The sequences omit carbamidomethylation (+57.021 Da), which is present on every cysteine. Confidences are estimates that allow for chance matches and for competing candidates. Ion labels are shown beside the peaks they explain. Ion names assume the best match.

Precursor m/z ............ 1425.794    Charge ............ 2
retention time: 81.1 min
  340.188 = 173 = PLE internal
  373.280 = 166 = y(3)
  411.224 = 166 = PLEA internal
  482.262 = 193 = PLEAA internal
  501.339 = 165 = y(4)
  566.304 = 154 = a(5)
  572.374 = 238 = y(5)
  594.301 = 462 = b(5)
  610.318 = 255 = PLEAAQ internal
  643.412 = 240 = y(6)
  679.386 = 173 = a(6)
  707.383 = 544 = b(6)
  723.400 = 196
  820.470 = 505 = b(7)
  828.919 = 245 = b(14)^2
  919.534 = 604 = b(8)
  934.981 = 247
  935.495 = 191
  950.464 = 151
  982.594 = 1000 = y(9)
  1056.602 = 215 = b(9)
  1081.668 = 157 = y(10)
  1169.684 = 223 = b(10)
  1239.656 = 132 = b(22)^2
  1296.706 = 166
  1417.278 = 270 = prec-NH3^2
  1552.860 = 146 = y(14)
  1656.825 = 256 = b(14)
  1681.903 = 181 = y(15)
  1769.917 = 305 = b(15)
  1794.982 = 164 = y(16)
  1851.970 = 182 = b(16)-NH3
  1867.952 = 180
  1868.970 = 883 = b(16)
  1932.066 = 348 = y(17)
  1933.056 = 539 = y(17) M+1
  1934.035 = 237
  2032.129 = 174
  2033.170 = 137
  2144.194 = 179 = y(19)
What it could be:
* NTIQHILVHIENEDIVPLEAAQLLK | secure

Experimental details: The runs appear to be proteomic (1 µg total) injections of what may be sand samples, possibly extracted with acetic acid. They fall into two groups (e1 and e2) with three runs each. Digestion enzyme: trypsin. How were the ions fragmented? By HCD.